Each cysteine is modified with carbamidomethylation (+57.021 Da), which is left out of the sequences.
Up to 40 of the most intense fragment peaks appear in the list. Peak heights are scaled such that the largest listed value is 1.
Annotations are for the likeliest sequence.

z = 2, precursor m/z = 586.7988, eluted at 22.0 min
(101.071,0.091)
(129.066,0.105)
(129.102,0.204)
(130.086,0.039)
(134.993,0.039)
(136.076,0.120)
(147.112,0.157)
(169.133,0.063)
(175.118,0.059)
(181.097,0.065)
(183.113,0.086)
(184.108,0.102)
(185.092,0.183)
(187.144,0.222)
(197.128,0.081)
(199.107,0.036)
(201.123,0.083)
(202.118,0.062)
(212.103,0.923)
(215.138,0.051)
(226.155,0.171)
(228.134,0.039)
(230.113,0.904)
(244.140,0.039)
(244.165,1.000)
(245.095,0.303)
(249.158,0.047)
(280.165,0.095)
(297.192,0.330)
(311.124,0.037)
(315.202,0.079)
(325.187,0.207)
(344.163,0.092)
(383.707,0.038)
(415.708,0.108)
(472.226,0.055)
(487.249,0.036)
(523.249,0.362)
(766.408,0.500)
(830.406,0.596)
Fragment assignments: 244.165 [y2] | 212.103 [b3-H2O] | 230.113 [b3] | 830.406 [y7] | 766.408 [y7-CH4SO] | 245.095 [int(PM[+15.9949])] | 187.144 [int(TL-CO)] | 325.187 [b4-H2O] | 129.102 [y1-H2O] | 226.155 [y2-H2O] | 147.112 [y1] | 415.708 [y7++] | 129.066 [b2] | 344.163 [int(PM[+15.9949]V)] | 101.071 [a2] | 197.128 [int(TL-H2O)] | 202.118 [a3] | 215.138 [int(TL)] | 130.086 [y1-NH3] | 228.134 [int(VQ)] | 383.707 [y7-CH4SO++] | 487.249 [y4]
Potential peptides: {"GATLPM[+15.9949]VQDPK": 0.90}
Share of listed intensity explained: 76%
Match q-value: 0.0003
From protein: Fetuin B (fetub, A0A1S3KK24)
Neutral mass: 1171.583 Da
Order not shown by the fragments: G1-A2, P5-V7, Q8-D9

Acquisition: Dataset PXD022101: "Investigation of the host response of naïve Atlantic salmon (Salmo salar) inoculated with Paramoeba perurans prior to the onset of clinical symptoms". The sample was sourced from Salmo salar. Recorded for this sample: material: blood serum. Proteins were proteolysed with trypsin. MS2 spectra: HCD, acquired on Q Exactive.